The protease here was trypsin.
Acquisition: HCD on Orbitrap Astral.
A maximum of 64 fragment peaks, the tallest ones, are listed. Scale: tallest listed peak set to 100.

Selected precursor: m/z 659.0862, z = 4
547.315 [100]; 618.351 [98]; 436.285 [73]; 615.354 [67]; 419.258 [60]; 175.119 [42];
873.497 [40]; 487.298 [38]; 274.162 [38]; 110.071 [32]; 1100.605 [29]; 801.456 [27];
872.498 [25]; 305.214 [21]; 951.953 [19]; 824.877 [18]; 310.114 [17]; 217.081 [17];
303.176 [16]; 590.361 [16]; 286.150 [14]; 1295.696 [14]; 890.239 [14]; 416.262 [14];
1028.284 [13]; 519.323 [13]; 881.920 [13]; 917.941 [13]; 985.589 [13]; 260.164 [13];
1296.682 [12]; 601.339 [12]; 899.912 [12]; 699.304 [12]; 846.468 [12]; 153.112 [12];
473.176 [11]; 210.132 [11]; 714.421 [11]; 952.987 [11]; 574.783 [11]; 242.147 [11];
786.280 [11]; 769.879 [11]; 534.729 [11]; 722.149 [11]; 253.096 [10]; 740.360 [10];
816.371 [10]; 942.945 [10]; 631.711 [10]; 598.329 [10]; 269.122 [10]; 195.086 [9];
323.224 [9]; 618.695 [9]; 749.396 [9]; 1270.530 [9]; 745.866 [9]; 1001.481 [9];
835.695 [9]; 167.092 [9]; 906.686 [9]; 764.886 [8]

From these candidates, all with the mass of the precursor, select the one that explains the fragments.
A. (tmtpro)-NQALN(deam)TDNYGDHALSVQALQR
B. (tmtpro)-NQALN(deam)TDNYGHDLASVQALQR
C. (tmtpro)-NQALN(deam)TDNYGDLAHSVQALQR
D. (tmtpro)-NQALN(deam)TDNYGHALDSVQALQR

B, that is, (tmtpro)-NQALN(deam)TDNYGHDLASVQALQR. Matched b and y ions by option: 14 for A, 16 for B, 12 for C and 13 for D.

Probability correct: 95%
Annotation:
* 175.119 = y1 +R
* 303.176 = y2 +Q
* 416.262 = y3 +L
* 487.298 = y4 +A
* 615.354 = y5 +Q
* 714.421 = y6 +V
* 801.456 = y7 +S
* 872.498 = y8 +A
* 985.589 = y9 +L
* 1100.605 = y10 +D
* 951.953 = y17++
* 419.258 = b1 +(tmtpro)-N
* 547.315 = b2 +Q
* 618.351 = b3 +A
* 846.468 = b5 +LN(deam)
* 824.877 = b12++
* 286.150 = y2-NH3
* 598.329 = y5-NH3
* 942.945 = y17-H2O++
* 816.371 = b12-NH3++
* 1001.481 = b16-NH3++
* 519.323 = a2
* 590.361 = a3
* 167.092 = GH-CO internal
* 195.086 = GH internal
* 217.081 = N(deam)T internal
* 242.147 = LQ internal
* 310.114 = GHD internal
* 473.176 = YGHD internal
* 110.071 = immonium H
* 305.214 = whole tag